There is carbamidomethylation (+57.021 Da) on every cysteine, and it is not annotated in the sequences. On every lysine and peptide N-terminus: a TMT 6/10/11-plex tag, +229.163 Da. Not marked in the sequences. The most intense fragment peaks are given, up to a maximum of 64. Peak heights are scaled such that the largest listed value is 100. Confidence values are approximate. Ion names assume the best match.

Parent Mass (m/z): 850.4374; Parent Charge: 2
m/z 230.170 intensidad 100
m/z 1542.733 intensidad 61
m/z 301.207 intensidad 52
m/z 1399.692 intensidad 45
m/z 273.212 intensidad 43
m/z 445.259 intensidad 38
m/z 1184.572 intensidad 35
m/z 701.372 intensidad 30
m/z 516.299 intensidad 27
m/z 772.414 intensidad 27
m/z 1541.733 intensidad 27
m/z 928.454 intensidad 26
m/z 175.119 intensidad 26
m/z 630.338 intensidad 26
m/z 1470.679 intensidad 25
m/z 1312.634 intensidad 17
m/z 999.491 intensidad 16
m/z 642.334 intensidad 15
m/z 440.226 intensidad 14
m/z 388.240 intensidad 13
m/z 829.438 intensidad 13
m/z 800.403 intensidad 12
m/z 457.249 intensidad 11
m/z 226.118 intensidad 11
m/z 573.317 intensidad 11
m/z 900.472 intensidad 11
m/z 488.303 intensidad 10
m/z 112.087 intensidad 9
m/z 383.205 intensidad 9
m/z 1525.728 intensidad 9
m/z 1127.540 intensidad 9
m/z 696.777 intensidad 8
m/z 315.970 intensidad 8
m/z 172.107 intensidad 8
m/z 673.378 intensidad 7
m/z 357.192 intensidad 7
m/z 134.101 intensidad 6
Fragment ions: 175.119 -> y1+ | 457.249 -> y5+ | 642.334 -> y8+ | 800.403 -> y10+ | 928.454 -> y12+ | 999.491 -> y13+ | 1127.540 -> y15+ | 1184.572 -> y16+ | 1312.634 -> y18+ | 1399.692 -> y19+ | 301.207 -> b1+ | 388.240 -> b2+ | 445.259 -> b3+ | 516.299 -> b4+ | 573.317 -> b5+ | 630.338 -> b6+ | 701.372 -> b7+ | 772.414 -> b8+ | 829.438 -> b9+ | 900.472 -> b10+ | 1525.728 -> b19+ | 383.205 -> y4-NH3+ | 440.226 -> y5-NH3+ | 273.212 -> a1+ | 488.303 -> a4+ | 673.378 -> a7+ | 226.118 -> AGP internal | 112.087 -> imm(R-NH3) | 230.170 -> cleaved tag
Sequence: ASGAGGAAGAGTGGAGPAGR (99%)
Mods: only the fixed ones
Molecular formula: C65[13C]4H115N24[15N]O25
Monoisotopic mass: 1698.8600 Da
Taxon: Homo sapiens
Observed mass: 1698.860 Da

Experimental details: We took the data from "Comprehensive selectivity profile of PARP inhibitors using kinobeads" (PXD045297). In terms of species, the sample is from Homo sapiens. Kinobeads competition pull-down with PARP inhibitors (olaparib, talazoparib, niraparib) in a lysate mix of human cell lines and placenta, in a 9-point dose-response with TMT quantification. The aim is to find kinase off-targets of each inhibitor. Sample conditions: material: lysate mix of HEK293, K-562, HepG2 cells and placenta; method: kinobeads pull-down, TMT labelled. Protein cleavage by trypsin.